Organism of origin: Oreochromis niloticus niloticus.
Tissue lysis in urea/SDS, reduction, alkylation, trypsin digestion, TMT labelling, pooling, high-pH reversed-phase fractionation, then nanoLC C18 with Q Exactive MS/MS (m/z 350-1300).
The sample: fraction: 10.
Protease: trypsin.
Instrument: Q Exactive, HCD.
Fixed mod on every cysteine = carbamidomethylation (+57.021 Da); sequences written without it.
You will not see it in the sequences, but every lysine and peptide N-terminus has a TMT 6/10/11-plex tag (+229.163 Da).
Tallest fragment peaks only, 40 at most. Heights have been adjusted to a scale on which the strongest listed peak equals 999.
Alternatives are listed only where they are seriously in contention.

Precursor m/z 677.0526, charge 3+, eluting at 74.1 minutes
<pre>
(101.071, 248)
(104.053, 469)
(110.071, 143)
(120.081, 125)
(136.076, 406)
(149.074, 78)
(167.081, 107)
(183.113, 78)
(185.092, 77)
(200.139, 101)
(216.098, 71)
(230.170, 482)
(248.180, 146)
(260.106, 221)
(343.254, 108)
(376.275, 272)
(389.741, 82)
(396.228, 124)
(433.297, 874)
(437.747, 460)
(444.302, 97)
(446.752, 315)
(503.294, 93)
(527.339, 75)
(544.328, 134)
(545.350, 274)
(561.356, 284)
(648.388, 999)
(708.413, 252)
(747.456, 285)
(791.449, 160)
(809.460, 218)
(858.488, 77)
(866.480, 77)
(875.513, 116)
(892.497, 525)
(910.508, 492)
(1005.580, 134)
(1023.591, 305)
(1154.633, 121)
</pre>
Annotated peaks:
101.071 Q immonium
104.053 M immonium
136.076 Y immonium
216.098 int. SQ
230.170 intact tag
260.106 int. MQ
343.254 b1+
376.275 y1+
433.297 y2+
444.302 b2+
527.339 b3-H2O+
544.328 y3-NH3+
545.350 b3+
561.356 y3+
648.388 y4+
708.413 b4+
747.456 y5+
791.449 b5-H2O+
809.460 b5+
858.488 y6-NH3+
875.513 y6+
892.497 b6-H2O+
910.508 b6+
1005.580 b7-H2O+
1023.591 b7+
1154.633 b8+
Putative peptide: LTTYTTLMQVSQGK
Certainty: confident
Molecular formula: C84[13C]8H155N19[15N]2O27S
Precursor mass error: +1.4 ppm
Matched intensity: 79%
Cleavages seen: 13 of 13
From protein: Acid ceramidase (ASAH1, I3JV80)
Precursor neutral mass: 2028.136 Da
Order not fixed by the main ion series: none